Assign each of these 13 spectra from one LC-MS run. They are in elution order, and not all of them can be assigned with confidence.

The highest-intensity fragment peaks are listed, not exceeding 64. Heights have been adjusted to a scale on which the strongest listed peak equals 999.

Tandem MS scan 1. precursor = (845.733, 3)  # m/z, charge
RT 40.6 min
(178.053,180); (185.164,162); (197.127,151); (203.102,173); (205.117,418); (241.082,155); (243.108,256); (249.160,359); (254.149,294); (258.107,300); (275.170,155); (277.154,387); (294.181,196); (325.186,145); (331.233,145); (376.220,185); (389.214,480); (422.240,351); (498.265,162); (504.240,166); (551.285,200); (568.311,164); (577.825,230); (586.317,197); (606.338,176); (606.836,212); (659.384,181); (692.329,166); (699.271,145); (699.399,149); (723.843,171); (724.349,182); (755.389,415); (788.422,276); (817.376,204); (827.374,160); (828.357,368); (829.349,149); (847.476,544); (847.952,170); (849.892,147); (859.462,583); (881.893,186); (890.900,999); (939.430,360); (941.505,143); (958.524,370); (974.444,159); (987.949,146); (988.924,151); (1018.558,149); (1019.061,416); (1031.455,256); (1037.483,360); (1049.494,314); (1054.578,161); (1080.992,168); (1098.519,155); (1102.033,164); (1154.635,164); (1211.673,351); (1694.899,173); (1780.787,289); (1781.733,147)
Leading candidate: TTGDETGAKVERADGYEPPVQESV [fairly high, 90%]
Theoretical neutral mass: 2534.1773 Da
Observed mass: 2534.177 Da
Fragment ions: 203.102 -> b2, 205.117 -> y2, 294.181 -> int. PPV, 325.186 -> int. PVQ, 422.240 -> int. PPVQ, 723.843 -> y13++, 724.349 -> y13++ iso1, 755.389 -> y7, 817.376 -> b16-H2O++, 881.893 -> b17-H2O++, 890.900 -> b17++, 939.430 -> b18++, 987.949 -> b19++, 1037.483 -> b20++, 1780.787 -> b17
Likely also present: AINQAGVGKPSDLAGPVVAETRPGTK, charge 3, m/z 845.13; its peaks: 498.265 -> b5, 659.384 -> y6, 788.422 -> y7, 859.462 -> y8, 958.524 -> y9, 1211.673 -> y12, 1694.899 -> y17

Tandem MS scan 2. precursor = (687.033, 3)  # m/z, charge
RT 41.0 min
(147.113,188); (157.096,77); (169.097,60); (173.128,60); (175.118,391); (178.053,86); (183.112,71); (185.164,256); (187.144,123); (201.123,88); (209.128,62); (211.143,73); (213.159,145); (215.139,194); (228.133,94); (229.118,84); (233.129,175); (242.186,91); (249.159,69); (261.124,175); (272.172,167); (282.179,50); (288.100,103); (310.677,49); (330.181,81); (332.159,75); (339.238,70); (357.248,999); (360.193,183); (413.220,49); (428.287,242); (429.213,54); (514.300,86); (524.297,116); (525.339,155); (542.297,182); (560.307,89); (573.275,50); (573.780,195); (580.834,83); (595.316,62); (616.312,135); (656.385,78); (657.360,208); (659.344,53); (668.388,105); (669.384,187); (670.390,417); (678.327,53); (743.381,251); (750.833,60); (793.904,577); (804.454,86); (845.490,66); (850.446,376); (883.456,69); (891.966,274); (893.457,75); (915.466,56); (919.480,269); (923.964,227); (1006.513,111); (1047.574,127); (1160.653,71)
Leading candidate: VIM(+15.99)ITGDNKGTAVAIC(+125.05)RR [fairly high, 90%]
Theoretical neutral mass: 2058.0714 Da
Observed mass: 2058.077 Da
Fragment ions: 175.118 -> y1, 185.164 -> a2, 213.159 -> b2, 360.193 -> b3, 413.220 -> y6-NH3++, 616.312 -> y16+++, 657.360 -> y11++, 743.381 -> y13++, 793.904 -> y14++, 850.446 -> y15++, 891.966 -> y16-CH4SO++, 923.964 -> y16++
Likely also present: TLLKDTTVTGLGR, charge 2, m/z 687.90; its peaks: 215.139 -> b2, 804.454 -> y8, 919.480 -> y9, 1047.574 -> y10, 1160.653 -> y11

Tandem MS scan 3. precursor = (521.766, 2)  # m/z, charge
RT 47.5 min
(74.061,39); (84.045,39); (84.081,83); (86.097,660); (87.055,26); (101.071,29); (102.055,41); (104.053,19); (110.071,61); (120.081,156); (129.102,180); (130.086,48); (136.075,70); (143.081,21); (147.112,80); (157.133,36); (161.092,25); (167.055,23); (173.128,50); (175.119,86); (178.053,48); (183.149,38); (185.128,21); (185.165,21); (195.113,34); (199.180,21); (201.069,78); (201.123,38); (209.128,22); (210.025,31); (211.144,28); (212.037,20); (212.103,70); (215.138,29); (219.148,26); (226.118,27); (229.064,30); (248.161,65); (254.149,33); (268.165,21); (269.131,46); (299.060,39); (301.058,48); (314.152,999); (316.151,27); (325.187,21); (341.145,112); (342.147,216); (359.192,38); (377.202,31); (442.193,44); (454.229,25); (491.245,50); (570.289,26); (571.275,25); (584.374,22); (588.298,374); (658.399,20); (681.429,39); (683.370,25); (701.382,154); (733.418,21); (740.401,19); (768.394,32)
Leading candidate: C(+125.05)IIPNETK [low, 50%] or C(+125.05)LIPNETK [low, 50%]
These differ only by I and L, which have the same mass.
Observed mass: 1041.517 Da
Fragment ions (top candidate): 74.061 -> imm. T, 84.045 -> imm. E-H2O, 84.081 -> imm. K-NH3, 86.097 -> imm. L/I, 87.055 -> imm. N, 102.055 -> imm. E, 129.102 -> y1-H2O, 130.086 -> y1-NH3, 147.112 -> y1, 183.149 -> int. IP-CO, 201.069 -> a1, 211.144 -> int. IP, 212.103 -> int. PN, 248.161 -> y2, 314.152 -> a2, 325.187 -> int. IPN, 341.145 -> int. PNE, 342.147 -> b2, 359.192 -> y3-H2O, 377.202 -> y3, 442.193 -> int. PNET, 454.229 -> int. IPNE, 491.245 -> y4, 570.289 -> y5-H2O, 571.275 -> y5-NH3, 588.298 -> y5, 683.370 -> y6-H2O, 701.382 -> y6

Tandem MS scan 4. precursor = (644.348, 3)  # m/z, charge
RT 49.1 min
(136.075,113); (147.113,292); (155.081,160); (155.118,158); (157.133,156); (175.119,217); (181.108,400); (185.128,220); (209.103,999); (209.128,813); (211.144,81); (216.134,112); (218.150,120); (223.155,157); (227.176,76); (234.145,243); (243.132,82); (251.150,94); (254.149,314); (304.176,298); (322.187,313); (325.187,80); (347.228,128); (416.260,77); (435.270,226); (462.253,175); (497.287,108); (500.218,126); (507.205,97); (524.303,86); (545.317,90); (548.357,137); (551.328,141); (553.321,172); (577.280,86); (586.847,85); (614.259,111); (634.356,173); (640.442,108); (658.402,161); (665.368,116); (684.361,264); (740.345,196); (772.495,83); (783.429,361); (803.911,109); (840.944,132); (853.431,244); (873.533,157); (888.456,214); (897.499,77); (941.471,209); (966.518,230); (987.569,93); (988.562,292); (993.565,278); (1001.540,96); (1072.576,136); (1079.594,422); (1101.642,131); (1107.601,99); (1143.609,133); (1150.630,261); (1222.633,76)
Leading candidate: HLDHVAALFPGDVDRLR [fairly high, 90%]
Theoretical neutral mass: 1930.0173 Da
Observed mass: 1930.022 Da
Fragment ions: 175.119 -> y1, 223.155 -> a2, 251.150 -> b2, 658.402 -> y5, 665.368 -> y12++, 783.429 -> y14++, 840.944 -> y15++
Likely also present: HALIIYDDLSK, charge 2, m/z 644.35; its peaks: 147.113 -> y1, 209.103 -> b2, 234.145 -> y2, 322.187 -> b3, 347.228 -> y3, 435.270 -> b4, 462.253 -> y4, 548.357 -> b5, 577.280 -> y5, 740.345 -> y6, 853.431 -> y7, 941.471 -> b8, 966.518 -> y8, 1079.594 -> y9, 1150.630 -> y10

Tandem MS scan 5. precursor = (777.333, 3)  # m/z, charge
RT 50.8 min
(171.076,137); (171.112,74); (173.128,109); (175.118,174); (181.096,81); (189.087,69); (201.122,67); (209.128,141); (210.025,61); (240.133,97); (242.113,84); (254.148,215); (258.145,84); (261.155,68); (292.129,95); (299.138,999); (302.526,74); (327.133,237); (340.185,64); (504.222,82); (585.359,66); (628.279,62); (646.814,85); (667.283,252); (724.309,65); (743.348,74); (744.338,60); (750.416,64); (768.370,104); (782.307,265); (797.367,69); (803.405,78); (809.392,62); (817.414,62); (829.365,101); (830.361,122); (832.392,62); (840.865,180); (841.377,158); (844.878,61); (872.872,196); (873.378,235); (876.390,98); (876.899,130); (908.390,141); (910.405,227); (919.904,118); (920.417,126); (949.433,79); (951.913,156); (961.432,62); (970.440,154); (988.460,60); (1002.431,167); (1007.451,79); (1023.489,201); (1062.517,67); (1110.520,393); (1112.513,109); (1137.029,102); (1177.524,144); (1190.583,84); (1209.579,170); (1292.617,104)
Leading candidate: YYTSASGDEM(+15.99)VSLKDYC(+125.05)TR [fairly high, 90%]
Theoretical neutral mass: 2328.9879 Da
Observed mass: 2328.977 Da
Fragment ions: 171.076 -> int. TS-H2O, 173.128 -> int. SL-CO, 175.118 -> y1, 189.087 -> int. TS, 201.122 -> int. SL, 299.138 -> a2, 327.133 -> b2, 504.222 -> y3, 667.283 -> y4, 743.348 -> y11++, 782.307 -> y5, 829.365 -> y13++, 872.872 -> y14++, 873.378 -> y14++ iso1, 876.390 -> y15-CH4SO++, 876.899 -> y15-CH4SO++ iso1, 908.390 -> y15++, 910.405 -> y6, 951.913 -> y16++, 970.440 -> y17-CH4SO++, 1002.431 -> y17++, 1023.489 -> y7, 1110.520 -> y8, 1209.579 -> y9, 1292.617 -> y10-CH4SO

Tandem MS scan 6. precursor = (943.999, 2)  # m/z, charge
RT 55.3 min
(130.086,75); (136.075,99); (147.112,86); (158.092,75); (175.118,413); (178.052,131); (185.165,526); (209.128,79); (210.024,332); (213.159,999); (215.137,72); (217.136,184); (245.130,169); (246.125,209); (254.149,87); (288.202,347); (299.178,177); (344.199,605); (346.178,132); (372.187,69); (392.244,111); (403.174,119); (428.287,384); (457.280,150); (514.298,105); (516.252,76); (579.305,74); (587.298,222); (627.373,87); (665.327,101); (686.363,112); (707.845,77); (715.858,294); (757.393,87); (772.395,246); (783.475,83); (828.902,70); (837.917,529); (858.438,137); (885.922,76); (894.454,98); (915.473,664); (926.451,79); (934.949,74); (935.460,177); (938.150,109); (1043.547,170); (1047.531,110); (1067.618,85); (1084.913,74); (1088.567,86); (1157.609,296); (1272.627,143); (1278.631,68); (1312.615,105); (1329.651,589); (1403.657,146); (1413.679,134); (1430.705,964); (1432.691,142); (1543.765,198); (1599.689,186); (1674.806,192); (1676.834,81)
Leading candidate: VIMITGDNKGTAVAIC(+125.05)R [high, 99%]
Theoretical neutral mass: 1885.9754 Da
Observed mass: 1885.983 Da
Fragment ions: 158.092 -> y1-NH3, 175.118 -> y1, 185.165 -> a2, 213.159 -> b2, 215.137 -> int. IT, 217.136 -> int. IM-CO, 245.130 -> int. IM, 344.199 -> b3, 346.178 -> int. MIT, 403.174 -> y2, 457.280 -> b4, 516.252 -> y3, 579.305 -> y10++, 587.298 -> y4, 665.327 -> y12++, 686.363 -> y5, 715.858 -> y13++, 757.393 -> y6, 772.395 -> y14++, 828.902 -> y15-H2O++, 837.917 -> y15++, 858.438 -> y7, 894.454 -> y16++, 915.473 -> y8, 935.460 -> parent-NH3++, 1043.547 -> y9, 1157.609 -> y10, 1272.627 -> y11, 1312.615 -> y12-NH3, 1329.651 -> y12, 1413.679 -> y13-NH3, 1430.705 -> y13, 1543.765 -> y14, 1674.806 -> y15

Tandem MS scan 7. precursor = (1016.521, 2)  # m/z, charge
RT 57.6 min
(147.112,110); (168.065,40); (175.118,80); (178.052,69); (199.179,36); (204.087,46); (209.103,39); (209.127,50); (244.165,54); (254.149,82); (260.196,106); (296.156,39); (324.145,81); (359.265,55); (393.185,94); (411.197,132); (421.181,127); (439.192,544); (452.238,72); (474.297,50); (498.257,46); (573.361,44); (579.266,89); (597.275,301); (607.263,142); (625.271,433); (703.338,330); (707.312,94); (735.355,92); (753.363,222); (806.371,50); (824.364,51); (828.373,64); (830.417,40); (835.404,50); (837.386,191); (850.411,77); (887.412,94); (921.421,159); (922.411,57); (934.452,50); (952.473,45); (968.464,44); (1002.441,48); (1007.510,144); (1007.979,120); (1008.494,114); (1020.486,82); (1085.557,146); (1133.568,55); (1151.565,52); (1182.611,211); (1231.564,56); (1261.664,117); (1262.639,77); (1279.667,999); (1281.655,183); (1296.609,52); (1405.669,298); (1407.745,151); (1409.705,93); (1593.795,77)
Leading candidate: ETAHWKPPPWNDVDVLK [high, 99%]
Theoretical neutral mass: 2031.0214 Da
Observed mass: 2031.027 Da
Fragment ions: 147.112 -> y1, 209.103 -> int. AH, 260.196 -> y2, 324.145 -> int. HW, 359.265 -> y3, 411.197 -> a4, 421.181 -> b4-H2O, 439.192 -> b4, 452.238 -> int. HWK, 474.297 -> y4, 573.361 -> y5, 597.275 -> a5, 607.263 -> b5-H2O, 625.271 -> b5, 707.312 -> int. PPPWND, 735.355 -> b6-H2O, 753.363 -> b6, 828.373 -> b14-H2O++, 837.386 -> b14++, 850.411 -> b7, 934.452 -> b16-H2O++, 1007.510 -> parent-H2O++, 1085.557 -> y9, 1182.611 -> y10, 1261.664 -> y11-H2O, 1262.639 -> y11-NH3, 1279.667 -> y11, 1407.745 -> y12

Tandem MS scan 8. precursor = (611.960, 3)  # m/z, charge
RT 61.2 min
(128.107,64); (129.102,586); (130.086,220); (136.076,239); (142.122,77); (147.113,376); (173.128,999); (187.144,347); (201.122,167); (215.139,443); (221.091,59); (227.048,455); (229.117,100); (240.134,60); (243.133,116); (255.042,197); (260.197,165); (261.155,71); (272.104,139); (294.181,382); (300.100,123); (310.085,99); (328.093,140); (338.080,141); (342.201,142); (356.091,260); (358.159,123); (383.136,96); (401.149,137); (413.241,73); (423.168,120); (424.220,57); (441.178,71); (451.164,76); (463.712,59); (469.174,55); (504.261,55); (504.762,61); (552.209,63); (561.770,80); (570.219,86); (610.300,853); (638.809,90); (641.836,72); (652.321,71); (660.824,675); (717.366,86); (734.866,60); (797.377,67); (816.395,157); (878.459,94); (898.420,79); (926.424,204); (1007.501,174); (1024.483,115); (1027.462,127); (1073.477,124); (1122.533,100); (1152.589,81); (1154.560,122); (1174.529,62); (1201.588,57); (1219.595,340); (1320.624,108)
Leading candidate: C(+125.05)ATITPDEARVEEFK [high, 99%]
Theoretical neutral mass: 1832.8615 Da
Observed mass: 1832.858 Da
Fragment ions: 129.102 -> y1-H2O, 130.086 -> y1-NH3, 147.113 -> y1, 272.104 -> a2, 294.181 -> y2, 300.100 -> b2, 358.159 -> int. VEE, 383.136 -> b3-H2O, 401.149 -> b3, 413.241 -> int. TITP, 504.261 -> y8++, 504.762 -> y8++ iso1, 561.770 -> y9++, 610.300 -> y10++, 660.824 -> y11++, 717.366 -> y12++, 1007.501 -> y8, 1122.533 -> y9, 1201.588 -> y10-H2O, 1219.595 -> y10, 1320.624 -> y11

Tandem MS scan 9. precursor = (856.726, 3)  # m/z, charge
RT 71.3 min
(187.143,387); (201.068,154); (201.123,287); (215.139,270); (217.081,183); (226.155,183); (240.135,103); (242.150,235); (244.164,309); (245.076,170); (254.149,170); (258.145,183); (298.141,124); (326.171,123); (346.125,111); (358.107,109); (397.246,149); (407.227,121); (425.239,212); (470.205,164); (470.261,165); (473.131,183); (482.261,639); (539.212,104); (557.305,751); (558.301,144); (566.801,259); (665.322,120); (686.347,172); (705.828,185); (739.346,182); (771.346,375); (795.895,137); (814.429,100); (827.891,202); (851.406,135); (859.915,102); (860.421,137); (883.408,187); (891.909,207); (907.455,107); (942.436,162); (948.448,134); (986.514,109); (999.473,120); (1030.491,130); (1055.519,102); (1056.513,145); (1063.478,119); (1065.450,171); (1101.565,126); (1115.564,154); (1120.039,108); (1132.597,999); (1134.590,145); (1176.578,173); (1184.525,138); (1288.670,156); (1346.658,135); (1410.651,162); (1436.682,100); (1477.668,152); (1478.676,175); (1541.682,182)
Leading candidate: VTDEC(+125.05)IQIMGGM(+15.99)GFMKEPGVER [low, 45%] or VTDEC(+125.05)IQIMGGMGFM(+15.99)KEPGVER [low, 45%]
The site of the modification is ambiguous.
Observed mass: 2567.156 Da
Fragment ions (top candidate): 201.123 -> b2, 254.149 -> int. PGV, 298.141 -> b3-H2O, 346.125 -> int. TDE, 470.205 -> int. C(+125.05)IQ, 473.131 -> int. DEC(+125.05), 557.305 -> y5, 686.347 -> y6, 705.828 -> y13++, 739.346 -> y14-CH4SO++, 771.346 -> y14++, 795.895 -> y15-CH4SO++, 814.429 -> y7, 827.891 -> y15++, 859.915 -> y16-CH4SO++, 860.421 -> y16-CH4SO++ iso1, 883.408 -> y16-NH3++, 891.909 -> y16++, 948.448 -> y17++, 1184.525 -> y20++, 1410.651 -> y13, 1541.682 -> y14

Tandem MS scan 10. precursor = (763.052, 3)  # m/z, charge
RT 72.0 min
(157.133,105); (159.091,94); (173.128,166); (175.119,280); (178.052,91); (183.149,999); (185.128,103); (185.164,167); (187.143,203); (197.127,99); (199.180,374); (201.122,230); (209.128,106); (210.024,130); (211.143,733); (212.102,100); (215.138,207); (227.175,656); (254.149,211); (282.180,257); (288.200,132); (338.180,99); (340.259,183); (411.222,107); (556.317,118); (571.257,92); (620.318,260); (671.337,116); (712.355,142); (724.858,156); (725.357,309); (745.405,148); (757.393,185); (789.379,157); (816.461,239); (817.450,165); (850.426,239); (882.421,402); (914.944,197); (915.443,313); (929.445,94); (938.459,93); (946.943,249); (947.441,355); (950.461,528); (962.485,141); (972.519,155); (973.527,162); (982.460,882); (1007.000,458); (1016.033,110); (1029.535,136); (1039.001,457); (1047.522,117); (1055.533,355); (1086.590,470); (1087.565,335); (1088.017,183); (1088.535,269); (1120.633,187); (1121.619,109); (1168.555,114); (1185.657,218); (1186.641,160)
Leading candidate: IPLAEWESRIEEVDAQM(+15.99)VR [fairly high, 90%]
Theoretical neutral mass: 2286.1314 Da
Observed mass: 2286.134 Da
Fragment ions: 159.091 -> imm. W, 175.119 -> y1, 183.149 -> a2, 211.143 -> b2, 282.180 -> int. PLA, 411.222 -> int. PLAE, 556.317 -> y5-CH4SO, 620.318 -> y5, 724.858 -> y12++, 725.357 -> y18+++, 789.379 -> y13++, 850.426 -> y14-CH4SO++, 882.421 -> y14++, 914.944 -> y15-CH4SO++, 915.443 -> y15-CH4SO++ iso1, 946.943 -> y15++, 947.441 -> y15++ iso1, 950.461 -> y16-CH4SO++, 982.460 -> y16++, 1007.000 -> y17-CH4SO++, 1039.001 -> y17++

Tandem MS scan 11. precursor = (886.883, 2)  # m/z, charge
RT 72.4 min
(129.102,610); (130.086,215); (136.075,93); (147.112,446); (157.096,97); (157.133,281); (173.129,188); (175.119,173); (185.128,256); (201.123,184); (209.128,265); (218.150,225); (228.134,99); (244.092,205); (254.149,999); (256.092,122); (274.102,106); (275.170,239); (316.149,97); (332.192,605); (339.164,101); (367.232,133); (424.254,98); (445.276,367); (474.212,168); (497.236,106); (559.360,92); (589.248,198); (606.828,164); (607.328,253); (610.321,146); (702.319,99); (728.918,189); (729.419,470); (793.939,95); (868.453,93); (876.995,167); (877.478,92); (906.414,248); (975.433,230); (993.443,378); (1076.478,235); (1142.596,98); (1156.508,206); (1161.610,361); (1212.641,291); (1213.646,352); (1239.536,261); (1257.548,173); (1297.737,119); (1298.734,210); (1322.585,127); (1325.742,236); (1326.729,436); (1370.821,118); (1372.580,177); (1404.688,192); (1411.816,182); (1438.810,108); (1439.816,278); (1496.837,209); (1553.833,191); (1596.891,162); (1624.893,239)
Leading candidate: GTDIM(+15.99)YTGTLDC(+125.05)WR [fairly high, 90%]
Theoretical neutral mass: 1771.7546 Da
Observed mass: 1771.751 Da
Fragment ions: 136.075 -> imm. Y, 175.119 -> y1, 256.092 -> b3-H2O, 274.102 -> b3, 589.248 -> y3, 975.433 -> y7, 1076.478 -> y8, 1239.536 -> y9, 1322.585 -> y10-CH4SO
Likely also present: GVNEDTYSGFLDC(+125.05)AR, charge 2, m/z 886.38; its peaks: 157.096 -> b2, 474.212 -> y3, 702.319 -> y5, 906.414 -> y7, 993.443 -> y8, 1156.508 -> y9, 1257.548 -> y10, 1372.580 -> y11

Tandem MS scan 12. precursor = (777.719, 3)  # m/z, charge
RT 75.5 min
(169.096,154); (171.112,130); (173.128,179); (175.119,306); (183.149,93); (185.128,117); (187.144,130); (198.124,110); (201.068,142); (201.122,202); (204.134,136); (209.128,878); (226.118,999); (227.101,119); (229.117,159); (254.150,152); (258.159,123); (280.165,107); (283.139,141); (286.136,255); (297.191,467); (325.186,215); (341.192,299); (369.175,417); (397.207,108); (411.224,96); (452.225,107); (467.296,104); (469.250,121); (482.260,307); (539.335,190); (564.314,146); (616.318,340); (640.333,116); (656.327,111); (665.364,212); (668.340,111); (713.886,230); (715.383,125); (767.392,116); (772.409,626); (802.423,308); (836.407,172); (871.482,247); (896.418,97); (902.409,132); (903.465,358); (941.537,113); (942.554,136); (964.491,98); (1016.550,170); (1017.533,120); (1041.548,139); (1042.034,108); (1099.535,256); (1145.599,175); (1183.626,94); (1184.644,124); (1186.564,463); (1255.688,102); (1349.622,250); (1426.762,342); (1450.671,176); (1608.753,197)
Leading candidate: GPAVGIDLGTTYSC(+125.05)VGVFQHGK [high, 99%]
Theoretical neutral mass: 2330.1365 Da
Observed mass: 2330.135 Da
Fragment ions: 198.124 -> a3, 204.134 -> y2, 226.118 -> b3, 286.136 -> int. GID, 297.191 -> a4, 325.186 -> b4, 341.192 -> y3, 452.225 -> y4-NH3, 469.250 -> y4, 616.318 -> y5, 715.383 -> y6, 772.409 -> y7, 871.482 -> y8, 1099.535 -> y9, 1186.564 -> y10, 1349.622 -> y11, 1450.671 -> y12, 1608.753 -> y14

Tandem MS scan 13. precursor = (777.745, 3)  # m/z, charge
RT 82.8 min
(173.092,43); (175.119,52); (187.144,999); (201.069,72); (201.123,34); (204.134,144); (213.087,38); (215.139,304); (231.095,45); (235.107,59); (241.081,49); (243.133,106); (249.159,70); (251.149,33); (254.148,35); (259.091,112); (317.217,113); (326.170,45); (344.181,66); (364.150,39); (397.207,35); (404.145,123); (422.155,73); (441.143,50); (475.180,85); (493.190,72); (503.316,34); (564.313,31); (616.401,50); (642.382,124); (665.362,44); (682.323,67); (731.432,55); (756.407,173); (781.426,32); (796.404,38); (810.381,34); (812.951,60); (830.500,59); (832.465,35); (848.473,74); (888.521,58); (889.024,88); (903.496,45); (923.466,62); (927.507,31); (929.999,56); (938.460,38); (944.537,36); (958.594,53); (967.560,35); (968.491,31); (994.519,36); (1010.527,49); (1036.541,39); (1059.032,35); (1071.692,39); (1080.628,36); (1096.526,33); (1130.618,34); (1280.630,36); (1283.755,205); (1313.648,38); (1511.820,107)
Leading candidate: TIEEYAIC(+125.05)PDLKVDLSVLGK [high, 99%]
Theoretical neutral mass: 2330.2080 Da
Observed mass: 2330.213 Da
Fragment ions: 187.144 -> a2, 201.123 -> int. LS, 204.134 -> y2, 213.087 -> int. PD, 215.139 -> b2, 231.095 -> int. EE-CO, 235.107 -> int. YA, 241.081 -> int. EE-H2O, 243.133 -> int. IE, 259.091 -> int. EE, 317.217 -> y3, 326.170 -> b3-H2O, 344.181 -> b3, 364.150 -> int. EYA, 404.145 -> int. EEY-H2O, 422.155 -> int. EEY, 441.143 -> int. C(+125.05)PD, 493.190 -> int. EEYA, 503.316 -> y5, 616.401 -> y6, 642.382 -> y12++, 731.432 -> y7, 756.407 -> y13++, 812.951 -> y14++, 830.500 -> y8, 848.473 -> y15++, 929.999 -> y16++, 958.594 -> y9, 994.519 -> y17++, 1059.032 -> y18++, 1071.692 -> y10, 1283.755 -> y12, 1511.820 -> y13

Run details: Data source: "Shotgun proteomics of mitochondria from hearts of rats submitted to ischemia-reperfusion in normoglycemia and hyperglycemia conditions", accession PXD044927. Sample origin: Rattus norvegicus. Study of how hyperglycemia affects heart sensitivity to ischemia-reperfusion. Isolated rat hearts were perfused ex vivo with normoglycemic or hyperglycemic Krebs-Henseleit buffer and submitted to ischemia-reperfusion, and cardiac mitochondria were analysed by label-free shotgun proteomics. The sample: material: cardiac mitochondria; treatment: ex vivo ischemia-reperfusion; medium: hyperglycemic Krebs-Henseleit buffer. Protease used: trypsin. Acquired on Q Exactive HF.